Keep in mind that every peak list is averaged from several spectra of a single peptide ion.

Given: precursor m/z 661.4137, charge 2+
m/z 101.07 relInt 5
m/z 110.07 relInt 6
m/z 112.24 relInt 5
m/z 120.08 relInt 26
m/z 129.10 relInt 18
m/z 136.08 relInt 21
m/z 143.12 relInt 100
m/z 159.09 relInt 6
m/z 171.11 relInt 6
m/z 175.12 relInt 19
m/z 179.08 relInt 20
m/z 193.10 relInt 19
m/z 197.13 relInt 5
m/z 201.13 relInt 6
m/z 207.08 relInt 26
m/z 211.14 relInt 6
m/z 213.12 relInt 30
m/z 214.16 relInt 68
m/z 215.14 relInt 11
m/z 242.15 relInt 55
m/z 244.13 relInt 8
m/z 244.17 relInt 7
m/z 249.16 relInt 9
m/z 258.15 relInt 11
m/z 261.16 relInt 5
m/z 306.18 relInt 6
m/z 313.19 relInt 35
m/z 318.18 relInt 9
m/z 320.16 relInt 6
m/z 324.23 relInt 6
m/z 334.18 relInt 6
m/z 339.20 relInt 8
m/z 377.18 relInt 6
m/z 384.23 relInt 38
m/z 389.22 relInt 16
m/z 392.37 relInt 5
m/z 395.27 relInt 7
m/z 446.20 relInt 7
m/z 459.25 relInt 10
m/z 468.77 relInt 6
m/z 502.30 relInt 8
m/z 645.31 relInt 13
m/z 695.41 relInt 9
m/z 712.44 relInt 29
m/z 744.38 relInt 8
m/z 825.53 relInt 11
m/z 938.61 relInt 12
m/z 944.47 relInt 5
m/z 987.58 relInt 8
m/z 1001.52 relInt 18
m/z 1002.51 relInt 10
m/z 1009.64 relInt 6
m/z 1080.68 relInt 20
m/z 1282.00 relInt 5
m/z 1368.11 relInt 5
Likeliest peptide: (cam)-LAAALLPLLANGK
Probability: 0.99
PTMs: carbamidomethylation on the N-terminus | Monoisotopic mass: 1320.8129 Da | Matched intensity: 55% | From protein: Lipid-A-disaccharide synthase (lpxB, P10441) | Taxon: Escherichia coli | Order not shown by the fragments: P7-L8, N11-K13
Peak identities: y1-H2O 129.10, a1 143.12, b1 171.11, internal LP 211.14, a2 214.16, b2 242.15, b3 313.19, y3 318.18, internal LLP 324.23, b4 384.23, y4 389.22, internal ALLP 395.27, y5 502.30, y7-NH3 695.41, y7 712.44, y8 825.53, y9 938.61, y10 1009.64, y11 1080.68

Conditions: The material is from Escherichia coli. Precursors were fragmented using HCD.